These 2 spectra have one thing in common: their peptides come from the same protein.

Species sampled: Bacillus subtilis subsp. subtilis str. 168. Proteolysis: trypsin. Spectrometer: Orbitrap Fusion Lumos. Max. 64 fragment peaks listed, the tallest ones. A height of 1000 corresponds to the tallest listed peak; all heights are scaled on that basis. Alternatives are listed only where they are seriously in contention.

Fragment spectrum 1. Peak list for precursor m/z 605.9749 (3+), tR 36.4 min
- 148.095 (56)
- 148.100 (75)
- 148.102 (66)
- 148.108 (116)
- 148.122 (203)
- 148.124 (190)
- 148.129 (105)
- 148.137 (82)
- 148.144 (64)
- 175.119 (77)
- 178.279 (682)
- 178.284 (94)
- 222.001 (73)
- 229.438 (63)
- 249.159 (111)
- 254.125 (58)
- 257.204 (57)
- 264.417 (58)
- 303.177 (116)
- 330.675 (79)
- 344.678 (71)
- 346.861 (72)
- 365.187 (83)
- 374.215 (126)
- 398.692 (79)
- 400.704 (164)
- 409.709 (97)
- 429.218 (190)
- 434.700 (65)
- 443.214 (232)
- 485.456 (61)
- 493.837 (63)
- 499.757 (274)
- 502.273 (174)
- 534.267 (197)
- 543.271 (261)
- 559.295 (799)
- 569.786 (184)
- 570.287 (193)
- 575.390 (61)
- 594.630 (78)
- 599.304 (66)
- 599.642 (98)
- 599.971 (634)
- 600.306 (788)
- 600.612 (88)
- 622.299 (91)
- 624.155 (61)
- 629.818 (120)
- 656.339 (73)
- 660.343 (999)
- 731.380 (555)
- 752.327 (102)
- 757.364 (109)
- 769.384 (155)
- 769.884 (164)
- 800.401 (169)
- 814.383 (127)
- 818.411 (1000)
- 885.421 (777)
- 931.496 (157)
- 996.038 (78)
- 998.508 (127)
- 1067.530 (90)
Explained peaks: 175.119: y1+, 303.177: y2+, 330.675: y6++, 374.215: y3+, 398.692: b8-H2O++, 400.704: y8-H2O++, 409.709: y8++, 434.700: b9-NH3++, 443.214: b9++, 499.757: b10++, 502.273: y4+, 534.267: b11-H2O++, 543.271: b11++, 559.295: y5+, 569.786: b12-H2O++, 570.287: b12-H2O++ iso1, 599.971: precursor-H2O+++, 600.306: precursor-H2O+++ iso1, 660.343: y6+, 731.380: y7+, 757.364: b7+, 800.401: y8-H2O+, 814.383: b8+, 818.411: y8+, 885.421: b9+, 931.496: y9+, 998.508: b10+, 1067.530: b11-H2O+
First choice: AYHGNTLGALSATGQAQR
ID confidence: very strong, 99%

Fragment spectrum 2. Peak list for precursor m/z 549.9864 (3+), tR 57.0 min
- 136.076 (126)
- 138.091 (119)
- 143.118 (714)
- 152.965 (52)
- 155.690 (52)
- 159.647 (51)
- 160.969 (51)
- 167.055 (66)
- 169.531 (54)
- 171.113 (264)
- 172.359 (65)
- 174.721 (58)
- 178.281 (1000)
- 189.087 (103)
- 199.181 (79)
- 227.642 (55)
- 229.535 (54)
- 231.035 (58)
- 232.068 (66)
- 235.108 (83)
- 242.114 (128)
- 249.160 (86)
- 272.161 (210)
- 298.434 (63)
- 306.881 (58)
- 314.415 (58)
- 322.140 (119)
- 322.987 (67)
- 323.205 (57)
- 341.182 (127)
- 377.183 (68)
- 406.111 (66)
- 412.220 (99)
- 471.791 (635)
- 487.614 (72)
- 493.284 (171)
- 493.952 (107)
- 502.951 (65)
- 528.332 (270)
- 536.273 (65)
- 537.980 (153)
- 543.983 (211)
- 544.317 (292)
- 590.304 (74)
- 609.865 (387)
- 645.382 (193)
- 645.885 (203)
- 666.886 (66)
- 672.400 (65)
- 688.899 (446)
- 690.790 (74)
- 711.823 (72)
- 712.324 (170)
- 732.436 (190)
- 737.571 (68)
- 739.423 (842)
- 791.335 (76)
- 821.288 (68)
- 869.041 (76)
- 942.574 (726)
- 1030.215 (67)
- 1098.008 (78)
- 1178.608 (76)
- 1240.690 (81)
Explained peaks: 136.076: imm Y, 143.118: a2+, 171.113: b2+, 189.087: TS internal, 235.108: AY internal, 272.161: b3+, 322.140: SAY internal, 323.205: y6++, 341.182: b4-H2O+, 412.220: b5-H2O+, 471.791: y9++, 493.284: y14+++, 528.332: y10++, 543.983: precursor-H2O+++, 544.317: precursor-H2O+++ iso1, 609.865: y11++, 645.382: y12++, 645.885: y12++ iso1, 688.899: y13++, 732.436: y7+, 739.423: y14++, 942.574: y9+
First choice: GITSAYLPLSATAVKR
ID confidence: very strong, 99%

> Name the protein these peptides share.
Uncharacterized aminotransferase YhxA (yhxA, P33189).

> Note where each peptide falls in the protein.
AYHGNTLGALSATGQAQR (151-168), GITSAYLPLSATAVKR (284-299).

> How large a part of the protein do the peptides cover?
Of the 450 residues in the protein, the peptides cover 34, or 8%.